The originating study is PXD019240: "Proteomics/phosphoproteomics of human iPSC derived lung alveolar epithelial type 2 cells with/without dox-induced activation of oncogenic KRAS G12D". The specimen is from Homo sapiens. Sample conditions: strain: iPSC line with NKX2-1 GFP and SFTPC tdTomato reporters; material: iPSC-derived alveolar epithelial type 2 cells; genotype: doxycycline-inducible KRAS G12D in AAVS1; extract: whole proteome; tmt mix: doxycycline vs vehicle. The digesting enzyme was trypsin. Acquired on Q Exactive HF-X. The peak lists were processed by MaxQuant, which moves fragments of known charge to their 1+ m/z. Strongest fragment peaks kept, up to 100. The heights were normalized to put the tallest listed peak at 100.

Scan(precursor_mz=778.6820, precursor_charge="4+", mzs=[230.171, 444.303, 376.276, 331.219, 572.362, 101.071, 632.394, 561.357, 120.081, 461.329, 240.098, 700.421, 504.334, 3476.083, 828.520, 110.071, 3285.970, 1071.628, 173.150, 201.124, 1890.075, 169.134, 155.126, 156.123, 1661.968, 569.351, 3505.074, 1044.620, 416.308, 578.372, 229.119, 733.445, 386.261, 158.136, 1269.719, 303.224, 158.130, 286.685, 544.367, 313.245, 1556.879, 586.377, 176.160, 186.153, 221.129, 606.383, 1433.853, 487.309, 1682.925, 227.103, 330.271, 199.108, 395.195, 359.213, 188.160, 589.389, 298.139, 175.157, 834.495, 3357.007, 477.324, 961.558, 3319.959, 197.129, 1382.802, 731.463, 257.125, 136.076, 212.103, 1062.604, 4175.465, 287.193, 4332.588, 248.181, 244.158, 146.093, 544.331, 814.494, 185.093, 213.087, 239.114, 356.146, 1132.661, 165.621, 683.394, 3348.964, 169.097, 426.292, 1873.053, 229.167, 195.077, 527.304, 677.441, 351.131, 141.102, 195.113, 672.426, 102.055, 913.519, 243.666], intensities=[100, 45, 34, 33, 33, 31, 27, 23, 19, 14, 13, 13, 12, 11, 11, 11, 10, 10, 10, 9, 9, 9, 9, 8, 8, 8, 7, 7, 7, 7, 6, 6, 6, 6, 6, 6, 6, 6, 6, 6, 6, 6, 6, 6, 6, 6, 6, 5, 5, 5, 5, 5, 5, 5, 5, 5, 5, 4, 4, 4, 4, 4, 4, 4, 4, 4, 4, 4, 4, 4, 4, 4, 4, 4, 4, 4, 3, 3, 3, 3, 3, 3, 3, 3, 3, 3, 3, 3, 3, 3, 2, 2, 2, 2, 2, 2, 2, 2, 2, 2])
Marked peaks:
101.071  immonium Q
102.055  immonium E
110.071  immonium H
230.171  cleaved tag
331.219  a1
359.213  b1
376.276  y1
477.324  y2
569.351  b3
578.372  y3
677.441  y4
683.394  b10-NH3^2+
1071.628  y8
1132.661  b8
1269.719  b9
1382.802  b10
1682.925  b12
Proposed sequence: [+229.1629]-EPLPPIQQHIWNMLNPPAEVTTK[+229.1629]
Assignment confidence: near certain, 99%
Modified residues: a TMT 6/10/11-plex tag on the N-terminus and a TMT 6/10/11-plex tag on K23 | Elemental formula: C137[13C]8H229N33[15N]2O38S | Theoretical neutral mass: 3110.6993 Da | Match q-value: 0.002 | Neutral mass: 3110.699 Da